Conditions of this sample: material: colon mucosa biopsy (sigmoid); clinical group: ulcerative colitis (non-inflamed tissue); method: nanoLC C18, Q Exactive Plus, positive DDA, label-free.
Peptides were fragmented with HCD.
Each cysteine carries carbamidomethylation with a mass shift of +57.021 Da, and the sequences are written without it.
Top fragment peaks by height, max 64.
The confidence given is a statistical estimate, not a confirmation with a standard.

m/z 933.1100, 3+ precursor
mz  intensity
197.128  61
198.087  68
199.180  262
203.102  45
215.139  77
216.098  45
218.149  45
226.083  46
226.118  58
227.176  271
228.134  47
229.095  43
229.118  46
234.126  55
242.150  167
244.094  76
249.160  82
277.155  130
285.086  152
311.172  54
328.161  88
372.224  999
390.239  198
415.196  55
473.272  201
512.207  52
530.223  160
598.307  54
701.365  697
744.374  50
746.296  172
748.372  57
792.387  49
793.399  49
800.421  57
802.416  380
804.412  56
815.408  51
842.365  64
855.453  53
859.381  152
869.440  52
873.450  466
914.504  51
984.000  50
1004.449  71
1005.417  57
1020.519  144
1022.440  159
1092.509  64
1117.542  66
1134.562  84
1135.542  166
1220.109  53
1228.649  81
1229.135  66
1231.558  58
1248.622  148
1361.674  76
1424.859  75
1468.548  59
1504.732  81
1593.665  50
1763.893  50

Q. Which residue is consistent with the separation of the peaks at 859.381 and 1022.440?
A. The gap comes to 163.059. The residue that fits is tyrosine (Y), residue mass 163.063.

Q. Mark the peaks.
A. 218.149 y2 +AK; 372.224 y4 +PG; 473.272 y5 +T; 701.365 y7 +PM; 802.416 y8 +T; 873.450 y9 +A; 1020.519 y10 +F; 1134.562 y11 +N; 216.098 b3 +ASG; 530.223 b6 +ANE; 746.296 b8 +SE; 859.381 b9 +I; 1022.440 b10 +Y; 228.134 y5-H2O²⁺; 1117.542 y11-NH3; 198.087 b3-H2O; 512.207 b6-H2O; 1005.417 b10-NH3; 226.083 int(NE-H2O); 226.118 int(PGA); 229.095 int(NN); 229.118 int(DL); 244.094 int(NE); 249.160 int(IY-CO); 277.155 int(IY); 390.239 int(IYI); 415.196 int(IWD)

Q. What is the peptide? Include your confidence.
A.
1. ASGANESEIYIWDLNNFATPMTPGAK, probability 0.99

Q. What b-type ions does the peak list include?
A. b3, b6, b8, b9 and b10.

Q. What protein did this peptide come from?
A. Protein transport protein Sec31A (SEC31A, O94979), residues 139 to 164.